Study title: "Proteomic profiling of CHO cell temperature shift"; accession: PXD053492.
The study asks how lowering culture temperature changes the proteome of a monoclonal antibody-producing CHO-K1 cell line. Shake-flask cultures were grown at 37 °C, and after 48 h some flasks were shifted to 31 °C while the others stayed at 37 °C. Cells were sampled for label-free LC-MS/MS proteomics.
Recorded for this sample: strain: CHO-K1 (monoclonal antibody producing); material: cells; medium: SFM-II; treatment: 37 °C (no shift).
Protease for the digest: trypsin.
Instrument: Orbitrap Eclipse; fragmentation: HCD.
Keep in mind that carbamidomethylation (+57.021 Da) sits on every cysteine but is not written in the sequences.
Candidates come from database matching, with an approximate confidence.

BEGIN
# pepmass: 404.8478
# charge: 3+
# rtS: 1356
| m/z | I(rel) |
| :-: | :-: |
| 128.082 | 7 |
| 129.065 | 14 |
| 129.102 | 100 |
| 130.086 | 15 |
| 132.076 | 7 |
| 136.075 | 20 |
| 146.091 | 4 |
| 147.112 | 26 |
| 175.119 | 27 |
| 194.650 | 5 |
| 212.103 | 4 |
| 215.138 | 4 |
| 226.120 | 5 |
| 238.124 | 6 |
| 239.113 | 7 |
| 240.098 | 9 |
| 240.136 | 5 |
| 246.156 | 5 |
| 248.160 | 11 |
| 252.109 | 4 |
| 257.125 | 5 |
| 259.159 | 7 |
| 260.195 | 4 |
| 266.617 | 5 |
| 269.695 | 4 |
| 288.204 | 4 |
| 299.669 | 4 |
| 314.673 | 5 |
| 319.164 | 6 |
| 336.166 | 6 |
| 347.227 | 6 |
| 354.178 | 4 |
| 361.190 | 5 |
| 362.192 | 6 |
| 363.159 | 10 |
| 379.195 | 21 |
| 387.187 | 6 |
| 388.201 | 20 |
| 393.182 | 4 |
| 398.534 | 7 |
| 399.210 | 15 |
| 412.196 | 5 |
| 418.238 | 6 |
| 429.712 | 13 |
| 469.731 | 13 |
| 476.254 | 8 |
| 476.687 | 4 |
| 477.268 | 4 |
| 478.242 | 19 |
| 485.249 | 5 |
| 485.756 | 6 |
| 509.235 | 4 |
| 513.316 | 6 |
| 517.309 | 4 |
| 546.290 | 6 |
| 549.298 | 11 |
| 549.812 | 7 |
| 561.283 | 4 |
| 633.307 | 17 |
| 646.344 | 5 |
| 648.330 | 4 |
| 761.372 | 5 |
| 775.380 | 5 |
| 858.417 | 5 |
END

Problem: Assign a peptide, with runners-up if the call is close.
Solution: NCYEEVKDR
Estimated probability: 0.99

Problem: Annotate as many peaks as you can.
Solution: 136.075 = immonium Y | 175.119 = y1 | 259.159 = y4(2+) | 314.673 = y5-H2O(2+) | 379.195 = y6-H2O(2+) | 388.201 = y6(2+) | 418.238 = y3 | 469.731 = y7(2+) | 517.309 = y4 | 646.344 = y5 | 775.380 = y6